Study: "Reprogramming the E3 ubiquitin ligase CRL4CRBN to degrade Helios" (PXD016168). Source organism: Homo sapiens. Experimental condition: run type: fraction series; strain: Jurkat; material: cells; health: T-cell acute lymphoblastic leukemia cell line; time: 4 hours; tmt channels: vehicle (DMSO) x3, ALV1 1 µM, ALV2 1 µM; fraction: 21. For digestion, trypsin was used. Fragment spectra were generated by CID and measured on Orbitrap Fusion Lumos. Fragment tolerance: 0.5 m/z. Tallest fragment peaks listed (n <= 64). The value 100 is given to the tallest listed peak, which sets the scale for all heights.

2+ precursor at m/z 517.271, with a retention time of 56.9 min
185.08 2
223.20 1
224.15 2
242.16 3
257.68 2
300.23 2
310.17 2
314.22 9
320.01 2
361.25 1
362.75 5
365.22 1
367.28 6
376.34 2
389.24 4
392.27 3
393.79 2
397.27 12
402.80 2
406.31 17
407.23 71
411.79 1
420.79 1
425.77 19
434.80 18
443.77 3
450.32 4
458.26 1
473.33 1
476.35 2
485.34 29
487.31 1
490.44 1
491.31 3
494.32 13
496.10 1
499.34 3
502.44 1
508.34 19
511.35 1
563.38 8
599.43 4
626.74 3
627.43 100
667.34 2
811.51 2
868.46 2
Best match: [TMT6plex]-HM[Oxidation]LPSGF - secure, 99%
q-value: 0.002
Source protein: Large ribosomal subunit protein eL32 (RPL32, P62910)
Position in protein: 68-74
Observed mass: 1032.527 Da
Peptide ends: one end was not made by the enzyme
Residues whose order the peaks leave open: M2-L3
Peaks accounted for: {"y(3)+ +SGF": 310.17, "y(4)+ +P": 407.23, "y(6)+ +M[Oxidation]L": 667.34, "b(1)+ +[TMT6plex]-H": 367.28, "b(3)+ +M[Oxidation]L": 627.43, "b(5)+ +PS": 811.51, "b(5)++": 406.31, "b(6)+ +G": 868.46, "b(6)++": 434.80, "y(4)-H2O+": 389.24, "b(5)-H2O++": 397.27, "b(6)-H2O++": 425.77, "a(3)+": 599.43, "prec-H2O++": 508.34}